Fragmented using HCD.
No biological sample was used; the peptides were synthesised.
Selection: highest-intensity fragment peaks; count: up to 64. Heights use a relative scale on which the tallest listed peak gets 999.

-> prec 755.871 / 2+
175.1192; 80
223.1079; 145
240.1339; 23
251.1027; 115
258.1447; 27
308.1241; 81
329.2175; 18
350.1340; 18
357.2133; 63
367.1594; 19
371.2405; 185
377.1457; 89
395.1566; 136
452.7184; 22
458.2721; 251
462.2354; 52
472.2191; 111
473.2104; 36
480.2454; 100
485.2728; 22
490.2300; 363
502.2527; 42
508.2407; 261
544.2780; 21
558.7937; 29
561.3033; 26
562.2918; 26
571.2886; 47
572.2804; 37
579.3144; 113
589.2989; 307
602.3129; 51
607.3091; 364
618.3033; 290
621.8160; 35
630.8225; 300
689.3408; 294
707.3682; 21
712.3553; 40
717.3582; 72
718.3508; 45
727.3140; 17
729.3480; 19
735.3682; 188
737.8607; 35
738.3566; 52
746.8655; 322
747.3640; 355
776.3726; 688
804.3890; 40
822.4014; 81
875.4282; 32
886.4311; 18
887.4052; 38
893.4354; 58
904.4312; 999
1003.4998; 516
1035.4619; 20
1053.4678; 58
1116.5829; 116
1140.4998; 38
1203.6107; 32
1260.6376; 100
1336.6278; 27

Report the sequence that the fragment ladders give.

A neutral mass of 1509.727 Da follows from the precursor at m/z 755.871 with charge 2+.

y fragments, read from the C-terminus, starting with one water and one proton (19.018):
y1 175.1192: +156.1014 = R
y3 371.2405: +196.1213 = a gap, perhaps P + V
y4 458.2721: +87.0316 = S
y5 618.3033: +160.0312 = C(+57.02)
y6 689.3408: +71.0375 = A
y7 776.3726: +87.0318 = S
y8 904.4312: +128.0586 = Q
y9 1003.4998: +99.0686 = V
y10 1116.5829: +113.0831 = L/I
y11 1203.6107: +87.0278 = S
y12 1260.6376: +57.0269 = G
From the final y ion to the full peptide (MH+): 250.10 = a gap, perhaps S + Y

Starting from a proton (1.007), the b series reads from the N-terminus:
b2 251.1027: +250.0954 = a gap, perhaps S + Y
b3 308.1241: +57.0214 = G
b4 395.1566: +87.0325 = S
b5 508.2407: +113.0841 = L/I
b6 607.3091: +99.0684 = V
b7 735.3682: +128.0591 = Q
b8 822.4014: +87.0332 = S
b9 893.4354: +71.0340 = A
b10 1053.4678: +160.0324 = C(+57.02)
b11 1140.4998: +87.0320 = S
b13 1336.6278: +196.1280 = a gap, perhaps P + V
Delta (MH+ - H2O - last b): 156.10 = R

Sequence with mass gaps: <gap 250.0954>GSLVQSAC(+57.02)S<gap 196.1280>R. L is written for L/I.

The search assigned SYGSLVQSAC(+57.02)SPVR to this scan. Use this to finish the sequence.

SY weighs 250.095, for the gap of 250.0954.
PV weighs 196.121, for the gap of 196.1280.
Total: 1509.725 Da calculated, 1509.727 Da from the precursor.

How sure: 0.99
Marked peaks: 175.12 -> y1 | 371.24 -> y3 | 458.27 -> y4 | 618.30 -> y5 | 689.34 -> y6 | 776.37 -> y7 | 904.43 -> y8 | 452.72 -> y8++ | 1003.50 -> y9 | 502.25 -> y9++ | 1116.58 -> y10 | 558.79 -> y10++ | 1203.61 -> y11 | 602.31 -> y11++ | 1260.64 -> y12 | 630.82 -> y12++ | 712.36 -> y13++ | 251.10 -> b2 | 308.12 -> b3 | 395.16 -> b4 | 508.24 -> b5 | 607.31 -> b6 | 735.37 -> b7 | 822.40 -> b8 | 893.44 -> b9 | 1053.47 -> b10 | 1140.50 -> b11 | 1336.63 -> b13 | 887.41 -> y8-NH3 | 621.82 -> y12-H2O++ | 377.15 -> b4-H2O | 490.23 -> b5-H2O | 589.30 -> b6-H2O | 717.36 -> b7-H2O | 804.39 -> b8-H2O | 875.43 -> b9-H2O | 1035.46 -> b10-H2O | 223.11 -> a2 | 367.16 -> a4 | 480.25 -> a5 | 579.31 -> a6 | 707.37 -> a7 | 746.87 -> prec-H2O++ | 747.36 -> prec-NH3++ | 240.13 -> internal-GSL-H2O | 258.14 -> internal-GSL | 357.21 -> internal-GSLV